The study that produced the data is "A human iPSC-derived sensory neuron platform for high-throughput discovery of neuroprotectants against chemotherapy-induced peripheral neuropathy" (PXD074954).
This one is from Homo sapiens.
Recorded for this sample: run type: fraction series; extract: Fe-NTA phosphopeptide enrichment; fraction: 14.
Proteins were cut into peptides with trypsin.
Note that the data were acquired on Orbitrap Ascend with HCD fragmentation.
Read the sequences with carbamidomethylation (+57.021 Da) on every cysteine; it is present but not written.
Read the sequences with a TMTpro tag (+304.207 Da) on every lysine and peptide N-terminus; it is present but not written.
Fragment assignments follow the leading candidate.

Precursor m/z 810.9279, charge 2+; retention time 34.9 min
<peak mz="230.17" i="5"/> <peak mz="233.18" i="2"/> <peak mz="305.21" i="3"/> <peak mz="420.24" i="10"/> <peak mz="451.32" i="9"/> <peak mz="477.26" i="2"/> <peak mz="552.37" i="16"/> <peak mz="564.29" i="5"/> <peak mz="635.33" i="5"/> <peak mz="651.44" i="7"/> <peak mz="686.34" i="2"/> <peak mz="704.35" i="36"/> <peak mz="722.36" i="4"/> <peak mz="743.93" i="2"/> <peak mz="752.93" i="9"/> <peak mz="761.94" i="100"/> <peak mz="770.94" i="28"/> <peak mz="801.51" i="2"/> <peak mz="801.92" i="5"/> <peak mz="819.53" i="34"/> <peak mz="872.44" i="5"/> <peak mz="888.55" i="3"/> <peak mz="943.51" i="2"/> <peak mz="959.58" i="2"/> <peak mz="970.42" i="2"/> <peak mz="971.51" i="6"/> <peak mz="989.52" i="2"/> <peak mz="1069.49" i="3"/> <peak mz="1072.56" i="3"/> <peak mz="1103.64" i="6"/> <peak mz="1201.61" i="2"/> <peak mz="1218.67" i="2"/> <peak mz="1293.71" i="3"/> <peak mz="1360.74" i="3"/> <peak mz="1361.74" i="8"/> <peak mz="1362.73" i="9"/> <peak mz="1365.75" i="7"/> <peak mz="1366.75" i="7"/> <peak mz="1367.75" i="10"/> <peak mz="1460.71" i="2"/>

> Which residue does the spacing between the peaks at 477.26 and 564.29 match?
With a residue mass of 87.03, serine (S) matches the gap of 87.03.

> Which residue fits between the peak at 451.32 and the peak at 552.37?
A residue mass of 101.05, that of threonine (T), matches the observed gap of 101.05.

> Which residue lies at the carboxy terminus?
That is lysine (K).

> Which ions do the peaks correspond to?
451.32	y(1)
552.37	y(2)
651.44	y(3)
819.53	y(5)
1201.61	y(9)
420.24	b(1)
477.26	b(2)
564.29	b(3)
635.33	b(4)
970.42	b(7)
1069.49	b(8)
801.51	y(5)-H2O
888.55	y(6)-H3PO4
959.58	y(7)-H3PO4
1103.64	y(9)-H3PO4
704.35	b(5)-H3PO4
872.44	b(7)-H3PO4
971.51	b(8)-H3PO4
1072.56	b(9)-H3PO4
761.94	prec-H3PO4(2+)
801.92	prec-H2O(2+)
305.21	intact tag

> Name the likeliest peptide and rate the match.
{"DGSAS(ph)PAVTK": "99%"}

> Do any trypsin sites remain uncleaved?
No.